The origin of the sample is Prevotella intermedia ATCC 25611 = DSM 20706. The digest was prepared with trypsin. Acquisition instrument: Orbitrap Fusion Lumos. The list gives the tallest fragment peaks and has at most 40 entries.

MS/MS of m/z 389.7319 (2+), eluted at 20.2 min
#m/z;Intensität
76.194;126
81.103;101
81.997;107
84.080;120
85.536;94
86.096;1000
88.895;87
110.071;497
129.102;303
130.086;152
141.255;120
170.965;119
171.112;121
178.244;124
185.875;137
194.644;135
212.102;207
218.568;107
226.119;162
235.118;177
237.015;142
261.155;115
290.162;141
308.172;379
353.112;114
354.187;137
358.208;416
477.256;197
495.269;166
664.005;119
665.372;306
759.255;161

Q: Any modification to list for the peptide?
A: No reportable modification.

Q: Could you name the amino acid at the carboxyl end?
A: Lysine (K).

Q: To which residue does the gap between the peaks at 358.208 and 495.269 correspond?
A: That is a gap of 137.061, so it matches histidine (H) (residue mass 137.059).

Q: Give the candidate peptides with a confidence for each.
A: LGIHPNK
Assignment confidence: high
Runners-up: none close

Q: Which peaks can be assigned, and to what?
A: [(84.080, "imm(K-NH3)"), (86.096, "imm(L/I)"), (110.071, "imm(H)"), (129.102, "y1-H2O"), (130.086, "y1-NH3"), (171.112, "b2"), (212.102, "int PN"), (235.118, "int HP"), (261.155, "y2"), (308.172, "b6-NH3++"), (358.208, "y3"), (477.256, "y4-H2O"), (495.269, "y4"), (665.372, "y6")]

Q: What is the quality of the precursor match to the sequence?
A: Using the theoretical m/z of 389.7321, one obtains an error of -0.6 ppm.

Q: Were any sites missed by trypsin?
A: No site was missed.